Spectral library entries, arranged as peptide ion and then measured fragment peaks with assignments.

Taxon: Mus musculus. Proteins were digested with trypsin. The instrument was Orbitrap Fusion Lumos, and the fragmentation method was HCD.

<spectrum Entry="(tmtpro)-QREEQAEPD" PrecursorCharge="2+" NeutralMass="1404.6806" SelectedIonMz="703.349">
<mz_array>102.055 181.097 209.092 230.171 231.098 342.130 345.715 351.199 359.712 410.237 415.721 424.234 433.274 474.266 479.751 488.263 509.784 523.289 523.782 572.348 574.306 588.303 636.830 645.835 694.343 694.835 701.391 819.467 830.434 847.460 947.525 958.496 973.423 975.524 987.471 990.478 992.483 1015.465 1017.472 1018.563 1019.474 1020.483 1021.480 1029.530 1046.557 1130.571 1135.550 1136.548 1147.604 1158.579 1175.599 1176.508 1227.539 1228.532 1230.545 1232.554 1233.550 1245.555 1248.565 1249.568 1250.574 1251.572 1274.554 1279.566</mz_array>
<intensity_array>4 3 7 4 92 3 3 3 3 6 5 17 6 8 3 25 23 3 25 5 51 100 10 7 12 4 9 3 9 7 3 8 3 7 5 3 5 9 6 14 6 10 10 7 11 5 3 3 45 8 51 5 4 7 5 5 12 39 21 22 41 43 4 5</intensity_array>
<label>"immonium E" "" "" "" "y2" "y3-H2O" "" "" "" "" "b4-NH3(2+)" "b4(2+)" "b1" "" "b5-NH3(2+)" "b5(2+)" "" "" "b6(2+)" "b2-NH3" "" "b7(2+)" "b8(2+)" "" "parent-H2O(2+)" "parent-NH3(2+)" "b3-NH3" "a4" "b4-NH3" "b4" "a5" "b5-NH3" "y8" "b5" "" "" "" "" "" "a6" "" "" "" "b6-NH3" "b6" "" "" "" "a7" "b7-NH3" "b7" "" "" "" "" "" "" "" "" "" "" "" "" ""</label>
</spectrum>
ID confidence: 0.99

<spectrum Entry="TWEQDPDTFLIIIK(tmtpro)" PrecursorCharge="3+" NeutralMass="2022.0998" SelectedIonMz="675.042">
<mz_array>111.513 120.081 120.159 121.403 123.705 158.964 178.258 178.267 182.835 187.086 193.166 199.180 247.780 260.140 279.275 288.135 296.125 308.127 433.346 451.320 504.509 563.401 564.405 604.368 660.262 677.489 689.317 790.573 921.913 955.381 973.387 1102.444 1103.445 1120.461 1185.911 1217.526</mz_array>
<intensity_array>5 51 5 5 5 7 52 14 6 8 6 16 6 13 7 13 8 7 7 100 7 9 77 7 17 37 7 14 7 16 9 7 8 17 9 8</intensity_array>
<label>"" "immonium F" "" "" "" "" "" "" "" "" "" "" "" "a2" "" "b2" "" "" "" "y1" "" "" "y2" "" "b5" "y3" "" "y4" "" "b8-H2O" "b8" "b9-H2O" "b9-H2O 13C" "b9" "" ""</label>
</spectrum>
ID confidence: 0.99

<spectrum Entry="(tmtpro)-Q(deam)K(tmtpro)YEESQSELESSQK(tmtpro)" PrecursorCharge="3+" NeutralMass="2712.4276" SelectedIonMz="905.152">
<mz_array>100.601 175.119 178.256 178.266 210.025 230.170 232.177 259.140 305.214 375.234 388.289 390.304 418.299 434.258 451.320 562.355 579.379 579.837 591.311 644.359 666.413 667.408 687.877 696.390 730.329 741.426 742.429 742.897 751.901 753.444 795.420 831.378 839.445 846.443 850.935 859.442 859.938 882.484 883.406 892.440 896.417 916.484 979.471 981.005 989.440 995.572 1080.514 1124.609 1205.120 1211.646 1268.142 1271.156 1277.158 1279.662 1392.543 1435.604 1580.675 1631.694 1636.692 1637.689 1649.696 1652.708 1653.715 1654.720</mz_array>
<intensity_array>10 24 30 29 12 49 15 12 37 10 11 14 22 19 42 10 15 13 25 19 24 8 22 7 10 11 59 7 22 45 15 7 61 8 25 13 49 35 13 14 12 18 13 12 11 20 11 8 13 12 8 10 13 19 28 8 14 8 8 10 19 33 56 100</intensity_array>
<label>"" "" "" "" "" "" "" "" "cleaved tag" "" "" "" "" "b1" "y1" "y2-NH3" "y2" "b4(2+)" "" "b5(2+)" "y3" "" "b6(2+)" "" "" "" "" "b7-H2O(2+)" "b7(2+)" "y4" "b8(2+)" "" "" "" "b9-H2O(2+)" "" "b9(2+)" "y5" "" "" "" "b10(2+)" "" "b11(2+)" "" "y6" "" "y7" "" "y8" "" "" "" "" "" "" "" "" "" "" "" "" "" ""</label>
</spectrum>
ID confidence: 0.99

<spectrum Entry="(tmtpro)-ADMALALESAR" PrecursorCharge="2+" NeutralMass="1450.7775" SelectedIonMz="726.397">
<mz_array>101.071 110.071 120.081 136.076 157.134 158.092 159.076 159.113 175.119 178.261 200.103 210.025 217.082 230.170 245.077 246.157 302.150 305.214 314.147 316.162 323.226 333.188 338.696 347.182 348.256 376.251 388.289 396.209 403.724 431.728 434.258 439.243 451.321 491.279 547.341 564.405 622.320 646.350 676.384 693.357 717.394 729.275 759.433 791.410 806.440 830.475 858.317 862.448 877.479 933.487 959.363 961.515 990.560 1061.545 1076.540 1119.607 1147.581 1222.621 1276.640 1277.639 1291.648 1293.659 1294.659 1322.649</mz_array>
<intensity_array>7 7 33 5 4 7 4 5 27 22 6 13 3 17 4 4 7 12 4 6 4 20 4 3 4 11 8 11 10 13 8 5 17 17 9 8 9 7 7 26 4 8 6 35 17 7 7 24 21 22 6 59 6 13 13 6 5 13 13 18 35 21 100 6</intensity_array>
<label>"" "" "" "" "" "y1-NH3" "" "" "y1" "" "" "" "" "" "" "y2" "" "cleaved tag" "" "y3-NH3" "" "y3" "" "" "a1" "b1" "" "" "" "" "" "" "" "b2" "" "" "b3" "y6" "" "b4" "parent-H2O(2+)" "" "y7" "" "b5" "y8" "" "" "b6" "" "" "y9" "b7" "" "y10" "b8" "" "" "" "" "" "" "" ""</label>
</spectrum>
ID confidence: 0.99

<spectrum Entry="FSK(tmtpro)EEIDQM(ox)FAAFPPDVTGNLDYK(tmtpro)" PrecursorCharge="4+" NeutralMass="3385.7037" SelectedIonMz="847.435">
<mz_array>120.081 136.076 173.128 178.254 178.264 201.123 213.087 230.171 273.120 305.214 310.140 312.157 366.148 375.166 381.213 388.289 391.127 409.208 451.320 474.236 492.246 502.332 510.256 564.404 590.357 614.384 618.867 635.442 641.333 649.391 681.320 705.849 706.479 711.401 714.854 729.411 753.395 753.895 761.908 778.427 788.391 791.911 794.406 796.454 805.548 823.909 842.496 850.421 859.426 892.411 909.432 925.495 956.542 968.612 996.535 1013.562 1025.634 1038.580 1082.647 1114.605 1153.605 1179.709 1236.732 1281.662</mz_array>
<intensity_array>19 6 12 6 16 17 9 11 8 8 50 6 6 6 17 11 8 23 100 6 10 6 10 30 6 65 5 32 6 5 14 7 51 6 10 68 8 8 11 7 7 5 15 7 30 10 12 5 10 5 12 14 6 8 7 9 7 10 5 6 12 14 6 6</intensity_array>
<label>"immonium F" "immonium Y" "VT-CO internal" "" "" "VT internal" "PD internal" "" "TGN internal" "cleaved tag" "PPD internal" "PDV internal" "M(ox)FA internal" "" "" "" "DQM(ox) internal" "PPDV internal" "y1" "" "" "" "PPDVT internal" "" "" "y2" "" "" "b8(2+)" "" "" "b9-H2O(2+)" "" "y3-H2O" "b9(2+)" "y3" "y11-NH3(2+)" "y11-NH3(2+) 13C" "y11(2+)" "SK(tmtpro)EE internal" "b10(2+)" "" "" "b4" "" "b11(2+)" "y4" "b12-H2O(2+)" "b12(2+)" "" "" "b5" "y5" "" "y6-NH3" "y6" "" "b6" "" "y7" "b7" "" "" "b8"</label>
</spectrum>
ID confidence: 0.99

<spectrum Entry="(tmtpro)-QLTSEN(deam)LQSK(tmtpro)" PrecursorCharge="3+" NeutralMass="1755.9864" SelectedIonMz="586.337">
<mz_array>101.071 102.055 120.081 168.109 171.077 173.056 174.108 178.258 189.087 194.647 199.072 201.123 210.026 217.082 226.164 227.067 230.171 242.150 245.077 267.163 269.679 305.215 314.098 315.201 320.226 323.225 324.206 324.704 332.109 335.683 349.712 358.717 386.211 388.016 388.287 409.201 433.158 433.273 440.283 450.075 451.320 480.751 518.361 520.342 537.350 538.353 546.358 568.096 603.380 629.396 631.374 636.400 647.406 649.385 651.393 666.412 716.427 734.438 779.494 863.480 960.494 977.501 978.507 1091.591</mz_array>
<intensity_array>7 7 5 7 5 4 5 16 7 4 8 11 5 9 4 5 15 5 7 23 5 12 4 6 89 18 10 15 21 5 6 15 5 11 8 11 5 41 6 7 59 5 4 4 4 100 46 11 4 7 4 7 40 24 4 30 10 16 4 10 4 4 97 8</intensity_array>
<label>"immonium Q" "immonium E" "" "" "TS-H2O internal" "" "" "" "TS internal" "" "SE-H2O internal" "" "" "SE internal" "y1(2+)" "EN(deam)-H2O internal" "" "LQ internal" "EN(deam) internal" "" "y2(2+)" "cleaved tag" "SEN(deam)-H2O internal" "" "" "" "" "y3-H2O(2+)" "SEN(deam) internal" "" "" "" "" "" "" "" "TSEN(deam) internal" "b1" "" "" "y1" "" "a2" "y2-H2O" "" "y2" "b2" "" "" "b3-H2O" "" "" "b3" "y3-NH3" "" "y3" "b4-H2O" "b4" "y4" "b5" "b6-H2O" "" "b6" "b7"</label>
</spectrum>
ID confidence: 0.99